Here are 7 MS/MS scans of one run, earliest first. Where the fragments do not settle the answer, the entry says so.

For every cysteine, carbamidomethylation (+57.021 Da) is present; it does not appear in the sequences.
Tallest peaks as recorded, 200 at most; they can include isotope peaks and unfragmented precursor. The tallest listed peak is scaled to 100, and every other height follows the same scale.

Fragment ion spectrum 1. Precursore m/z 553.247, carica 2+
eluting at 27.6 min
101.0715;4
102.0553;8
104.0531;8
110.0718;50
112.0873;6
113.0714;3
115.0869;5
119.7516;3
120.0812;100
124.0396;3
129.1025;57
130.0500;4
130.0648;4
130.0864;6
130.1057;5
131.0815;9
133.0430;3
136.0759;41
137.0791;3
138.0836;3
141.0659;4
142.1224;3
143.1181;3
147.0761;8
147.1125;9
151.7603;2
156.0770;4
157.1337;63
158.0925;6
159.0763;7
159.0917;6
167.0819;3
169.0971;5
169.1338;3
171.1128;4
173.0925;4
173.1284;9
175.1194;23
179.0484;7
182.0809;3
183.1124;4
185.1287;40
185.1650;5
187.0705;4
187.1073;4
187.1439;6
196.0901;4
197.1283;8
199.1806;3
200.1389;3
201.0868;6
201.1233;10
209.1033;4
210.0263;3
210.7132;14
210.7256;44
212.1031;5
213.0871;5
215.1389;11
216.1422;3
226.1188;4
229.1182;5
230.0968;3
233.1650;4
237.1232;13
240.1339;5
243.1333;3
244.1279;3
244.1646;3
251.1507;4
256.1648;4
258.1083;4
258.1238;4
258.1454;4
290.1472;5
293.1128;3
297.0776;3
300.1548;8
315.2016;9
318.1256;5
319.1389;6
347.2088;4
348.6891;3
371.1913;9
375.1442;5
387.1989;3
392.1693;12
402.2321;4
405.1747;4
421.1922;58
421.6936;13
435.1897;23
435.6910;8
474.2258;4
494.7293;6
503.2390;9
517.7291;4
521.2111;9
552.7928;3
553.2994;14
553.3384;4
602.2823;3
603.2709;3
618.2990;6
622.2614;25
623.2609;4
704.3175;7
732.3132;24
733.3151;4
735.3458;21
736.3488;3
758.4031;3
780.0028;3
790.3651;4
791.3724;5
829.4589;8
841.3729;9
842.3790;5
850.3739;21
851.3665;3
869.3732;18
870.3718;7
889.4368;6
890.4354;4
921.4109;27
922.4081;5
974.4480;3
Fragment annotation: y2 +FA = 237.1232, y7 = 974.4480, b2 +MW = 318.1256, b3 +R = 474.2258, b4 +E = 603.2709, b5 +E = 732.3132, b6 +H = 869.3732, b6++ = 435.1897, b6-H2O = 851.3665, a5 = 704.3175, a6 = 841.3729, imm(E) = 102.0553, imm(M) = 104.0531, imm(H) = 110.0718, imm(R-NH3) = 112.0873, imm(F) = 120.0812, imm(W) = 159.0917, b6++ isotope = 435.6910, b5 isotope = 733.3151, a6 isotope = 842.3790, b6 isotope = 870.3718
Call: MWREEHFA, probability 60%
Observed mass: 1104.479 Da

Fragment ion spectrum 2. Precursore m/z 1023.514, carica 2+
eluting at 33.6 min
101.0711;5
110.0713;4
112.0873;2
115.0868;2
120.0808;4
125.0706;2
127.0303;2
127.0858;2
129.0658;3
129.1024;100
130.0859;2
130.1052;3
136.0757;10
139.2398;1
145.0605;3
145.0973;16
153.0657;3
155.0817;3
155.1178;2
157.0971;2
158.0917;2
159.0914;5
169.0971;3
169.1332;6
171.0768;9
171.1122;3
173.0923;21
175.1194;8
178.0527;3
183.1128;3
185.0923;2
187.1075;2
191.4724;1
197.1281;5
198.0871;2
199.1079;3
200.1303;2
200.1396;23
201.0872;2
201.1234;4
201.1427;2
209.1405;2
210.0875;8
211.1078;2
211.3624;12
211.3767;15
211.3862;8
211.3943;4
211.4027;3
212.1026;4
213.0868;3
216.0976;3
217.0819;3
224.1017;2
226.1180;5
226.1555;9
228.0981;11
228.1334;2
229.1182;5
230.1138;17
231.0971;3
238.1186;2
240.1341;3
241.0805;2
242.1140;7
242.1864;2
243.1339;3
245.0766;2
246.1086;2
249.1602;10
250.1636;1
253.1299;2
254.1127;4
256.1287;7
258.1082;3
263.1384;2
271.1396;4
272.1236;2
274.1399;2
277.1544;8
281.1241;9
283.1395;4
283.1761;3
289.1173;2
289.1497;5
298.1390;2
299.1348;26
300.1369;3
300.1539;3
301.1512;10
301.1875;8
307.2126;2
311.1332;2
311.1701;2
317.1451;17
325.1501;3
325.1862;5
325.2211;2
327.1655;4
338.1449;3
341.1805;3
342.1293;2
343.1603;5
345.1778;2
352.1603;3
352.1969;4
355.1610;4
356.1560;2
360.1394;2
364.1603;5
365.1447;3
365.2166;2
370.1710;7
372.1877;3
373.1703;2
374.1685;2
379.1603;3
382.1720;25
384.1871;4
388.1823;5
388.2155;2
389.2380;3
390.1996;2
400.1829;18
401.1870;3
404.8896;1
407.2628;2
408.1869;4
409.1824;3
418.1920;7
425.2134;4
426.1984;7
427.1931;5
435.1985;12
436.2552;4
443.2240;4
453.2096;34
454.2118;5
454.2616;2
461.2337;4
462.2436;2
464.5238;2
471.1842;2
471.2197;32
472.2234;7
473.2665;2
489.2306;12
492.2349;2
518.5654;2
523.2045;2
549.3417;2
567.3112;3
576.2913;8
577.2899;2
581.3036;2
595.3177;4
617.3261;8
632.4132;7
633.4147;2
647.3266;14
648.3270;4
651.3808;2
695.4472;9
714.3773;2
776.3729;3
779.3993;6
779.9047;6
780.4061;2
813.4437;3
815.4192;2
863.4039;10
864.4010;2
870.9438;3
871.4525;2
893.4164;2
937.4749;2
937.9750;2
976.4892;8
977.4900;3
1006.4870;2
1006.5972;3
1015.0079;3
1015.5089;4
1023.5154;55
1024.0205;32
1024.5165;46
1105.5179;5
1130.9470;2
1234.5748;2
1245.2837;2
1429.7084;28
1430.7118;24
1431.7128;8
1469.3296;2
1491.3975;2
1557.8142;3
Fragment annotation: y3 +RWT = 462.2436, y5 +GG = 576.2913, y6 +A = 647.3266, y7 +E = 776.3729, y8 +S = 863.4039, y9 +I = 976.4892, y10 +E = 1105.5179, y13 +PVQ = 1429.7084, y14 +K = 1557.8142, y14++ = 779.3993, y18++ = 937.4749, b2 +TA = 173.0923, b3 +G = 230.1138, b4 +S = 317.1451, b5 +T = 418.1920, b6 +A = 489.2306, b7 +K = 617.3261, b8 +P = 714.3773, b9 +V = 813.4437, b18++ = 870.9438, b2-H2O = 155.0817, b3-H2O = 212.1026, b4-H2O = 299.1348, b5-H2O = 400.1829, b6-H2O = 471.2197, a2 = 145.0973, a4 = 289.1497, a5 = 390.1996, a6 = 461.2337, prec-NH3++ = 1015.0079, prec++ = 1023.5154, internal-AGS-H2O = 198.0871, internal-AGS = 216.0976, internal-GST-H2O = 228.0981, internal-GST = 246.1086, internal-EAG = 258.1082, internal-TAK-H2O = 283.1761, internal-TAK = 301.1875, internal-PVQ = 325.1862, internal-KPV = 325.2211, internal-PVQEI = 567.3112, imm(Q) = 101.0711, imm(R-NH3) = 112.0873, imm(W) = 159.0914, b4-H2O isotope = 300.1369, b5-H2O isotope = 401.1870, b6-H2O isotope = 472.2234, y5 isotope = 577.2899, y6 isotope = 648.3270, y14++ isotope = 779.9047, y14++ 2nd isotope = 780.4061, y8 isotope = 864.4010, b18++ isotope = 871.4525, y18++ isotope = 937.9750, y9 isotope = 977.4900, prec-NH3++ isotope = 1015.5089, prec++ isotope = 1024.0205, prec++ 2nd isotope = 1024.5165, y13 isotope = 1430.7118, y13 2nd isotope = 1431.7128
Call: TAGSTAKPVQEISEAGGRWT, probability 99%
Molecular formula: C87H140N26O31 | Intensity explained: 45% | Observed mass: 2045.013 Da | Order not fixed by the main ion series: T1-A2, W19-T20

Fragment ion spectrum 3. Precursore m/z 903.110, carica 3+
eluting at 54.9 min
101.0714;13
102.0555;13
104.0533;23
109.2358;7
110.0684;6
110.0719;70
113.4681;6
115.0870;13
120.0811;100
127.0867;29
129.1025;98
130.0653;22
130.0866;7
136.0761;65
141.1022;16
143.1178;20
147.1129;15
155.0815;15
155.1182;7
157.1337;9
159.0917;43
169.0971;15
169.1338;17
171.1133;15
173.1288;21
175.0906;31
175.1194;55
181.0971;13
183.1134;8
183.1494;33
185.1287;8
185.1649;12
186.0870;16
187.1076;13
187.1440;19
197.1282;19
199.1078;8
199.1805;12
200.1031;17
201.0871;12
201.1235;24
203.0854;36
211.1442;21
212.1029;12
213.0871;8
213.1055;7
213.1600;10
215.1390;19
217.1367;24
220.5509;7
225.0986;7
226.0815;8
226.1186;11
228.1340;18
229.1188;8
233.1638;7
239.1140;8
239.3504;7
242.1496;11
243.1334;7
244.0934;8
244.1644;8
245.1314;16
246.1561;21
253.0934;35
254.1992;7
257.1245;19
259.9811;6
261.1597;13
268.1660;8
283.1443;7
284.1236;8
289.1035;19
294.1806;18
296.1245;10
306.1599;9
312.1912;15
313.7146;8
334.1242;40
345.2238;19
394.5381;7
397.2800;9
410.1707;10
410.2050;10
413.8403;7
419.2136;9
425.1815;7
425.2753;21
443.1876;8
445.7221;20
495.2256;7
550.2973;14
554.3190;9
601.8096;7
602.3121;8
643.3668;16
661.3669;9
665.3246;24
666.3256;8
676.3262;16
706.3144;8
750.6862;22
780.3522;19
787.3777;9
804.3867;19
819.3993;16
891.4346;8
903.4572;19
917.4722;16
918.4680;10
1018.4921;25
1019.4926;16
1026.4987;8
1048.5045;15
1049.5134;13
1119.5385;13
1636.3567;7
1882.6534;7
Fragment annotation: y1 +R = 175.1194, y2 +A = 246.1561, y3 +V = 345.2238, y6 +SED = 676.3262, y7 +Q = 804.3867, y8 +L = 917.4722, y9 +M = 1048.5045, y10 +A = 1119.5385, b2 +DH = 253.0934, b7 = 706.3144, b8 +L = 819.3993, b8++ = 410.2050, b9++ +A = 445.7221, b10 +Q = 1018.4921, b12++ +IA = 601.8096, a2 = 225.0986, internal-GLA = 242.1496, internal-NAA = 257.1245, internal-PVA = 268.1660, imm(Q) = 101.0714, imm(E) = 102.0555, imm(M) = 104.0533, imm(H) = 110.0719, b12++ isotope = 602.3121, y8 isotope = 918.4680, b10 isotope = 1019.4926, y9 isotope = 1049.5134
Call: DHPVAEGLAQIAAENAAMLQSEDVAR picked at isotope +1, probability 98%
Molecular formula: C113H184N34O41S | Intensity explained: 26% | Observed mass: 2706.308 Da (M+1 peak) | Order not fixed by the main ion series: D1-H2, P3-G7, I11-A12, A13-A16, S21-D23

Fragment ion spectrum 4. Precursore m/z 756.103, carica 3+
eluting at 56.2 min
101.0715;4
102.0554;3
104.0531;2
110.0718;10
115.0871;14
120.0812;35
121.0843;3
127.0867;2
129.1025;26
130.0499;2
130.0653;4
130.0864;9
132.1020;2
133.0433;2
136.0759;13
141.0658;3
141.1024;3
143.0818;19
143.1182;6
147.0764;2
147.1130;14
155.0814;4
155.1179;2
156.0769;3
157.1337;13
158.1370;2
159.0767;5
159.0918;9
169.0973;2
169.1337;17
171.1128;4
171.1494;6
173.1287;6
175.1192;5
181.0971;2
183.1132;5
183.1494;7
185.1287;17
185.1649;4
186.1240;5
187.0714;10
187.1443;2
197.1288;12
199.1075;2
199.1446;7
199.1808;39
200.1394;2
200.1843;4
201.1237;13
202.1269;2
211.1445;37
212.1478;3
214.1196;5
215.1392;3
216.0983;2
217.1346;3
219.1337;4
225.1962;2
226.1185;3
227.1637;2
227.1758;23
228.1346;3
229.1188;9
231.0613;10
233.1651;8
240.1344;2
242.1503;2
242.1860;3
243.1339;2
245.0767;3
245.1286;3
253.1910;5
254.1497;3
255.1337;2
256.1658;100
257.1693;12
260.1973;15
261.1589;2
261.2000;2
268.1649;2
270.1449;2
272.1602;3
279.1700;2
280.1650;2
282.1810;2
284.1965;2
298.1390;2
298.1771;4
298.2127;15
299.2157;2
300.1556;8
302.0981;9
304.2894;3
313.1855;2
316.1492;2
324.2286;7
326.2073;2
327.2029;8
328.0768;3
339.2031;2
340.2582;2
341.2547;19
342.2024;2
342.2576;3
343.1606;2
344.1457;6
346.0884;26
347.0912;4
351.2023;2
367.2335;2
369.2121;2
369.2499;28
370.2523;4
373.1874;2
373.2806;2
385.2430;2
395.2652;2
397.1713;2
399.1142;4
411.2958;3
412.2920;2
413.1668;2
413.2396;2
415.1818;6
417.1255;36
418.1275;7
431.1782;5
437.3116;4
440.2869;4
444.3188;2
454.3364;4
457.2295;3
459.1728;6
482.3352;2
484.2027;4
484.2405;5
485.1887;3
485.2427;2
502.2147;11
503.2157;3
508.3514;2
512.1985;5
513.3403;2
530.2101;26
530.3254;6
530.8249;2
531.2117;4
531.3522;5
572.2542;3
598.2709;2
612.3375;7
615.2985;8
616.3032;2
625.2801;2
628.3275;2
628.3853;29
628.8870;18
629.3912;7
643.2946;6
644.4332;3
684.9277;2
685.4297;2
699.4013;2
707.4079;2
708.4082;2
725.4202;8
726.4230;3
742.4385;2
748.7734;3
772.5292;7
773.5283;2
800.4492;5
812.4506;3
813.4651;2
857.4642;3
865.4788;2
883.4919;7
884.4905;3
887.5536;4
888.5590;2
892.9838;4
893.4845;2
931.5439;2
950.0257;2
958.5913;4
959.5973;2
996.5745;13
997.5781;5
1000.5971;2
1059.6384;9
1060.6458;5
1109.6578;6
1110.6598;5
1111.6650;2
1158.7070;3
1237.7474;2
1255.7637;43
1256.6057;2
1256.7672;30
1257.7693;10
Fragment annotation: y1 +K = 147.1130, y2 +L = 260.1973, y3 +I = 373.2806, y3++ = 187.1443, y4 +A = 444.3188, y5 +S = 531.3522, y6 +I = 644.4332, y7 +K = 772.5292, y8 +D = 887.5536, y9 +A = 958.5913, y10 +T = 1059.6384, y10++ = 530.3254, y11 +V = 1158.7070, y12 +P = 1255.7637, y12++ = 628.3853, y13++ +I = 684.9277, y14++ +D = 742.4385, y16++ +DD = 857.4642, y17++ +A = 892.9838, b2 +AA = 143.0818, b3 +L = 256.1658, b4 +I = 369.2499, b5 +L = 482.3352, y1-H2O = 129.1025, y1-NH3 = 130.0864, y2-H2O = 242.1860, y5-H2O = 513.3403, y12-H2O = 1237.7474, a2 = 115.0871, a4 = 341.2547, a5 = 454.3364, internal-VTA-H2O = 254.1497, internal-VTA = 272.1602, internal-PVT-H2O = 280.1650, internal-PVT = 298.1771, internal-ALI = 298.2127, internal-LAD = 300.1556, internal-ADD = 302.0981, internal-LIL = 340.2582, internal-DDI = 344.1457, internal-DDD = 346.0884, internal-PVTA = 369.2121, internal-ISAI = 385.2430, internal-ALIL = 411.2958, internal-ILAD = 413.2396, internal-LADD = 415.1818, internal-ADDD = 417.1255, internal-DDDI = 459.1728, internal-PVTAD = 484.2405, internal-PVTADK = 612.3375, b3 isotope = 257.1693, y2 isotope = 261.2000, internal-ALI isotope = 299.2157, a4 isotope = 342.2576, internal-DDD isotope = 347.0912, b4 isotope = 370.2523, internal-ADDD isotope = 418.1275, internal-PVTAD isotope = 485.2427, y10++ isotope = 530.8249, y12++ isotope = 628.8870, y12++ 2nd isotope = 629.3912, y13++ isotope = 685.4297, y7 isotope = 773.5283, y8 isotope = 888.5590, y17++ isotope = 893.4845, y9 isotope = 959.5973, y10 isotope = 1060.6458, y12 isotope = 1256.7672, y12 2nd isotope = 1257.7693
Call: AALILADDDIPVTADKISAILK, probability 99%
Molecular formula: C102H176N24O33 | Intensity explained: 49% | Observed mass: 2265.287 Da | Order not fixed by the main ion series: none

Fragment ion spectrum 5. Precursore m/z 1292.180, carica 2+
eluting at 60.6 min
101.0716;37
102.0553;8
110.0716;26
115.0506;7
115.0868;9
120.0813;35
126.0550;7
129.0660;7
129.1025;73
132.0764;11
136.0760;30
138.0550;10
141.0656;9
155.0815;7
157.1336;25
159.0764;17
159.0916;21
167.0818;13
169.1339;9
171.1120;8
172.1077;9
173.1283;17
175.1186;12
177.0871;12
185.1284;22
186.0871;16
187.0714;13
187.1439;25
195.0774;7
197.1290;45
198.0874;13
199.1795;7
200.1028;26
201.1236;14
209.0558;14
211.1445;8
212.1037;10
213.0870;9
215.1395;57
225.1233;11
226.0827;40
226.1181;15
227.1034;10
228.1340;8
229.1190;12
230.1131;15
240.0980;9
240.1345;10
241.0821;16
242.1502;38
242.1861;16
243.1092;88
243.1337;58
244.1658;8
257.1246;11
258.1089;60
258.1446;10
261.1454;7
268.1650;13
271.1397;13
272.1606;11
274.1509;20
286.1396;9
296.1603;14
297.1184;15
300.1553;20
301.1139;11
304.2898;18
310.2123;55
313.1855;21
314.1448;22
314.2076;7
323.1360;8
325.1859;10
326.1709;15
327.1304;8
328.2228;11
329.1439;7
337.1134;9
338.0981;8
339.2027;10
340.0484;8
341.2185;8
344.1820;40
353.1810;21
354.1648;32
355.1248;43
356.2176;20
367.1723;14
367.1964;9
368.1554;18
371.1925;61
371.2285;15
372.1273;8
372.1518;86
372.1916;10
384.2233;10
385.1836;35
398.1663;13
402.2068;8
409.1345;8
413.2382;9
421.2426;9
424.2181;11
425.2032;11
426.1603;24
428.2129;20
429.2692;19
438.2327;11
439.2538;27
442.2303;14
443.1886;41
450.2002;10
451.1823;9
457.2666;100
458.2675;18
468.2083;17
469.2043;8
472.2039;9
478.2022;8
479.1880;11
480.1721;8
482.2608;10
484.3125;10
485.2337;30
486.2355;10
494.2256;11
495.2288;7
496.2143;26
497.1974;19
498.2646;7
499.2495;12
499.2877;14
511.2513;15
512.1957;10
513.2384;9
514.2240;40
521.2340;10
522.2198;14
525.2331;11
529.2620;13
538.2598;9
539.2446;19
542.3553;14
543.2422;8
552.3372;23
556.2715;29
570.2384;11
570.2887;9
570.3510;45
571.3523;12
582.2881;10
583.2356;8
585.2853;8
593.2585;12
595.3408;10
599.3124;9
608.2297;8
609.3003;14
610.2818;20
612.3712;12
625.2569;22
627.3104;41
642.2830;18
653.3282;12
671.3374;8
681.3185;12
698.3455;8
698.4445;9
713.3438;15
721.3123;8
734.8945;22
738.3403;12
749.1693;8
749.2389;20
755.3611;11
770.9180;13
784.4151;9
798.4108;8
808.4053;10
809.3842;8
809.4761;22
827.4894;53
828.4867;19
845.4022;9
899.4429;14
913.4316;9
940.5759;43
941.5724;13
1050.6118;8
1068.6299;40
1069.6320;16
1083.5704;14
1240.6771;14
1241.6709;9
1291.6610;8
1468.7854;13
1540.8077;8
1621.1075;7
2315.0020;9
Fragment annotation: y2 +AS = 177.0871, b2 +LT = 215.1395, b3 +L = 328.2228, b4 +E = 457.2666, b5 +I = 570.3510, b6 +K = 698.4445, b7 +E = 827.4894, b8 +L = 940.5759, b9 +Q = 1068.6299, b11 +GD = 1240.6771, b13 +ID = 1468.7854, b13++ = 734.8945, y2-H2O = 159.0764, y3-H2O = 272.1606, y5-H2O = 529.2620, y9-H2O = 913.4316, b2-H2O = 197.1290, b3-H2O = 310.2123, b4-H2O = 439.2538, b5-H2O = 552.3372, b7-H2O = 809.4761, b9-H2O = 1050.6118, a2 = 187.1439, a4 = 429.2692, a5 = 542.3553, internal-AAN = 257.1246, internal-QAA = 271.1397, internal-GDI = 286.1396, internal-IDA = 300.1553, internal-QGD = 301.1139, internal-ALQ = 313.1855, internal-ANQ = 314.1448, internal-TLE-H2O = 326.1709, internal-TLE = 344.1820, internal-ELQ-H2O = 353.1810, internal-LEI = 356.2176, internal-ELQ = 371.1925, internal-EIK = 371.2285, internal-NQE = 372.1518, internal-ALQA = 384.2233, internal-QAAN = 385.1836, internal-IDAL = 413.2382, internal-ELQG = 428.2129, internal-QELA = 442.2303, internal-ANQE = 443.1886, internal-LEIK = 484.3125, internal-NQEL = 485.2337, internal-KELQ = 499.2877, imm(Q) = 101.0716, imm(E) = 102.0553, b4 isotope = 458.2675, internal-NQEL isotope = 486.2355, b5 isotope = 571.3523, b7 isotope = 828.4867, b8 isotope = 941.5724, b9 isotope = 1069.6320, b11 isotope = 1241.6709
Call: LTLEIKELQGDIDALQAANQELAS, probability 90%
Molecular formula: C111H187N29O41 | Intensity explained: 40% | Observed mass: 2582.345 Da | Order not fixed by the main ion series: L1-T2, G10-D11, I12-D13, A14-L22, A23-S24

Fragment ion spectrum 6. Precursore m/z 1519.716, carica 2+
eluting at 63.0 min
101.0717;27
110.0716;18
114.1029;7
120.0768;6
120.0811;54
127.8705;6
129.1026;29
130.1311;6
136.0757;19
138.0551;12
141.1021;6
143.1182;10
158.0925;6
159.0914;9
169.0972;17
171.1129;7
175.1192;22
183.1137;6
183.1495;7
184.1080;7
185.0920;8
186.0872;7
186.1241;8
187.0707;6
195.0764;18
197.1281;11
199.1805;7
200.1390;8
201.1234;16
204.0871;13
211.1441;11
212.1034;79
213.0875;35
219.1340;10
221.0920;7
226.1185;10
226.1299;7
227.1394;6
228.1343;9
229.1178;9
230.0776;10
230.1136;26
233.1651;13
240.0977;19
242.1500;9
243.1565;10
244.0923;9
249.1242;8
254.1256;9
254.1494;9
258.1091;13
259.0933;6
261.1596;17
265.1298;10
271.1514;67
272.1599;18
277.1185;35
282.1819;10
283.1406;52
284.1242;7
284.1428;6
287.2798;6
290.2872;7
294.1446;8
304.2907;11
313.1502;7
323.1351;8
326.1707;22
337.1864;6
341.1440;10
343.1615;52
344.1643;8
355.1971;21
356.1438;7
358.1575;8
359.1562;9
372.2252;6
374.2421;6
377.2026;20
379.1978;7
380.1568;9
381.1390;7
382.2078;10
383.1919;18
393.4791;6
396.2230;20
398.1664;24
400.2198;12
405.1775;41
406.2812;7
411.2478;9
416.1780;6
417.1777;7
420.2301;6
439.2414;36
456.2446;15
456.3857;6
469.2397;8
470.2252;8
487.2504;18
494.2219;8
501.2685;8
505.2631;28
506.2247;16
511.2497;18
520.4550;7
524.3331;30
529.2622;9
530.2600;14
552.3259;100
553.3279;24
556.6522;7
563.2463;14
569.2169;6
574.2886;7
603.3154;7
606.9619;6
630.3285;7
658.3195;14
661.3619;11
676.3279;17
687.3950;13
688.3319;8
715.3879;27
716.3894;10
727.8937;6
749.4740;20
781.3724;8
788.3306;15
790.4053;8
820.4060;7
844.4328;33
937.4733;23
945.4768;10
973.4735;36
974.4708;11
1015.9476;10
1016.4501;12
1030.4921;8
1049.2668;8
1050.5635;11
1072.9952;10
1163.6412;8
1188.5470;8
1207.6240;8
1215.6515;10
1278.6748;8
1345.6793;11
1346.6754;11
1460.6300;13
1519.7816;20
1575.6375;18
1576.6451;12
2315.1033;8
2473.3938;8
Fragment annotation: y1 +R = 175.1192, y6 = 661.3619, y7 +E = 790.4053, y8 +F = 937.4733, y9 +I = 1050.5635, y10 +I = 1163.6412, y11 +D = 1278.6748, b2 +NP = 212.1034, b3 +A = 283.1406, b4 +I = 396.2230, b6 +YE = 688.3319, y1-NH3 = 158.0925, b2-NH3 = 195.0764, b3-H2O = 265.1298, b4-NH3 = 379.1978, a2 = 184.1080, imm(Q) = 101.0717, imm(F) = 120.0811, imm(Y) = 136.0757, b3 isotope = 284.1428
Call: NPAIYEEGGEEDDILNDIIFEQTGLSR picked at isotope +1, probability 85%
Molecular formula: C131H201N33O50 | Intensity explained: 18% | Observed mass: 3037.417 Da (M+1 peak) | Order not fixed by the main ion series: N1-P2, Y5-E6, E7-N16, Q22-S26

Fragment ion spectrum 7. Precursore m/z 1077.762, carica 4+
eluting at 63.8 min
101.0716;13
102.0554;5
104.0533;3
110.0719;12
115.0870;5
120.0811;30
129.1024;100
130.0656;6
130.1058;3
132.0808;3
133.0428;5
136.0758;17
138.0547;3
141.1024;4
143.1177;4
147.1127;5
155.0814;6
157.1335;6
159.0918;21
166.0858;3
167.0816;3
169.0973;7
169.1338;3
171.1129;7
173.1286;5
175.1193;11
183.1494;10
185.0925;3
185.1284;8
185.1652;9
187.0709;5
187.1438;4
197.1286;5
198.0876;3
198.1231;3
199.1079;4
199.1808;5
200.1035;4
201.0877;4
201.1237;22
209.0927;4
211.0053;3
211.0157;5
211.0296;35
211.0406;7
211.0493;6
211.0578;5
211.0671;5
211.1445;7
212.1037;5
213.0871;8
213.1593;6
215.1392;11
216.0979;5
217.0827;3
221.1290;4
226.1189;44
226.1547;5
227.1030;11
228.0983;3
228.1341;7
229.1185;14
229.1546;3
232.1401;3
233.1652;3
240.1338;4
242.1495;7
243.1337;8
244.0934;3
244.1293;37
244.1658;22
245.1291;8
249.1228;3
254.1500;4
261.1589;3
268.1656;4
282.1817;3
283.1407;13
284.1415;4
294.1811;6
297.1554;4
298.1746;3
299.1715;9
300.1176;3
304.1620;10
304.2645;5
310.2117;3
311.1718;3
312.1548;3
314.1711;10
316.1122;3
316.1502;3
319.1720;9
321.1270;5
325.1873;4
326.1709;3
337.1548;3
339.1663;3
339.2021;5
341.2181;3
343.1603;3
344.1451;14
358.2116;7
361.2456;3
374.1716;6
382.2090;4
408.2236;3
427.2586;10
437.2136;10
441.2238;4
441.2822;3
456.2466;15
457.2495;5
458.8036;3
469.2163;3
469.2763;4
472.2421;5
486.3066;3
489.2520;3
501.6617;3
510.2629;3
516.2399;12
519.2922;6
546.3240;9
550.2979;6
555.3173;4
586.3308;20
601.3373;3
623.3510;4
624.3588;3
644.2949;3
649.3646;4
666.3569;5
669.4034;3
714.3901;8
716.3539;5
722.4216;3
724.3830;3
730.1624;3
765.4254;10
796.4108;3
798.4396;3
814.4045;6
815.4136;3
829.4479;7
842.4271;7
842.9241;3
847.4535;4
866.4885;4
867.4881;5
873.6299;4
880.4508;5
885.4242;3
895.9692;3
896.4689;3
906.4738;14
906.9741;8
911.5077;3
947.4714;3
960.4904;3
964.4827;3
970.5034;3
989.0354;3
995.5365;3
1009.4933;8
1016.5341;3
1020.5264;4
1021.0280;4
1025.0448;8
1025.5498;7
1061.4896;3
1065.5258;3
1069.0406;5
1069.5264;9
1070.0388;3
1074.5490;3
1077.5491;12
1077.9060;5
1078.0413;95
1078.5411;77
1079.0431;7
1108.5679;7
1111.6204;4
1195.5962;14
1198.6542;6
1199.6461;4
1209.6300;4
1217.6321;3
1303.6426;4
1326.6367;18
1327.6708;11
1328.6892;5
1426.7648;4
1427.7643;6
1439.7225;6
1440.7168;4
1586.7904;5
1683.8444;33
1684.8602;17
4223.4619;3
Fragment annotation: y1 +K = 147.1127, y2 +P = 244.1658, y4 +PD = 456.2466, y5 +V = 555.3173, y9 = 995.5365, y11 +VD = 1209.6300, y16++ = 895.9692, b2 +AV = 171.1129, y1-H2O = 129.1024, y2-H2O = 226.1547, b3-NH3 = 282.1817, b3-H2O++ = 141.1024, a2 = 143.1177, imm(Q) = 101.0716, imm(E) = 102.0554, imm(M) = 104.0533, imm(F) = 120.0811, imm(W) = 159.0918, y1-H2O isotope = 130.1058, y4 isotope = 457.2495, y16++ isotope = 896.4689
Call: AVKPDDWDETQ(deam)PEFIEDAEAVMPQGWLVDEPLTVPDPK, probability 20%; alternatively AVKPDDWDETQPEFIEDAEAVMPQGWLVDEPLTVPDPK picked at isotope +1, probability 20%; alternatively AVKPDDWDETQPEFIEDAEAVMPQ(deam)GWLVDEPLTVPDPK, probability 15%
Observed mass: 4307.019 Da

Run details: Source organism: Macrostomum lignano. The study identifies the proteins behind temporary adhesion in the flatworm Macrostomum lignano. Adhesive footprints from intact and tail-amputated worms, deglycosylated tail tissue, and lectin PNA pull-downs with blocked-lectin controls were analysed by LC-MS/MS after digestion with different proteases. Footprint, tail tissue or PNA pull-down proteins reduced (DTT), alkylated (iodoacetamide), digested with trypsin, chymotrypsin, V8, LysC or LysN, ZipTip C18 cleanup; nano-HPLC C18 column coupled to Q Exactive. Sample details: strain: DV1. The enzyme used for digestion was trypsin. MS instrument: Q Exactive | fragmentation: HCD.